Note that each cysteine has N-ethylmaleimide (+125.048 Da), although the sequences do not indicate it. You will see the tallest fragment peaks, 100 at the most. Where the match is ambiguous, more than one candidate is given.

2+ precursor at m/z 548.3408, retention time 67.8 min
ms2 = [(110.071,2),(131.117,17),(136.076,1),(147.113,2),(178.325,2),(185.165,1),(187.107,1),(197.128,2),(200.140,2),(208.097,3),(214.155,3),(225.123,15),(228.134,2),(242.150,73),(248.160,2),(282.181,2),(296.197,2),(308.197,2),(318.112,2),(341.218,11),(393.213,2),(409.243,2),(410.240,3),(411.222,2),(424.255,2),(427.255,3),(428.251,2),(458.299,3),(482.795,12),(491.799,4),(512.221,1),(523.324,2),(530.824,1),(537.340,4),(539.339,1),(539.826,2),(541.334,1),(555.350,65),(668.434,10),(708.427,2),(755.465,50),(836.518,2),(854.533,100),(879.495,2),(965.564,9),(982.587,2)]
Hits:
  LQVSLPPLTK	99%
Monoisotopic mass: 1094.6699 Da; Error: -2.6 ppm; Share of listed intensity explained: 90%; Bonds covered: 8 of 9; Neutral mass: 1094.667 Da; Specificity: one end was not made by the enzyme; Order not fixed by the main ion series: P7-L8
Peak assignments: [(147.113, "y1"), (248.160, "y2"), (458.299, "y4"), (555.350, "y5"), (668.434, "y6"), (755.465, "y7"), (854.533, "y8"), (982.587, "y9"), (491.799, "y9^2"), (242.150, "b2"), (341.218, "b3"), (428.251, "b4"), (541.334, "b5"), (537.340, "y5-H2O"), (836.518, "y8-H2O"), (965.564, "y9-NH3"), (482.795, "y9-H2O^2"), (225.123, "b2-NH3"), (410.240, "b4-H2O"), (411.222, "b4-NH3"), (523.324, "b5-H2O"), (214.155, "a2"), (539.339, "precursor-H2O^2"), (539.826, "precursor-NH3^2"), (187.107, "int(VS)"), (200.140, "int(QV-CO)"), (228.134, "int(QV)"), (308.197, "int(LPP)"), (409.243, "int(PPLT)")]

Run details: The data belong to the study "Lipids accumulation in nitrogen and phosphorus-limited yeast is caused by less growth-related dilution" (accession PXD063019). The study's record names Yarrowia lipolytica and Rhodotorula toruloides. Recorded for this sample: strain: IFO0880; material: cells; method: label-free data-dependent acquisition, Orbitrap Fusion Lumos. Cleavage enzyme: trypsin. Note that fragmentation was by HCD.